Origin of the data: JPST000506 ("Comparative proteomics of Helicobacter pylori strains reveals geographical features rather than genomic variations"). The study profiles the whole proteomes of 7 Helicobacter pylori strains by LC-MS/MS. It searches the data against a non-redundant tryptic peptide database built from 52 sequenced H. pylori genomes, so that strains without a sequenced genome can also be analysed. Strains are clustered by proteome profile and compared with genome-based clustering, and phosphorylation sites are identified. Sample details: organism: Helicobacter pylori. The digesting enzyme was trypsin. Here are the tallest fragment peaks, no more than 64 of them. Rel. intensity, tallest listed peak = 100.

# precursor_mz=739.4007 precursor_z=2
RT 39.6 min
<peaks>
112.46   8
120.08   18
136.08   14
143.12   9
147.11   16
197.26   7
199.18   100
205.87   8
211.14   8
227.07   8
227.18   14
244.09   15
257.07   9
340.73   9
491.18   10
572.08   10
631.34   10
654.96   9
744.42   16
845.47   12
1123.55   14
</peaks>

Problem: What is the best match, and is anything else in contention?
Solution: {"LIQDYTIEQNIK": "almost certain"}

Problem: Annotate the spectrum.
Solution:
m/z 199.18: a2
m/z 147.11: y1
m/z 744.42: y6
m/z 244.09: internal QD
m/z 136.08: Y immonium
m/z 227.18: b2
m/z 1123.55: y9
m/z 845.47: y7
m/z 631.34: y5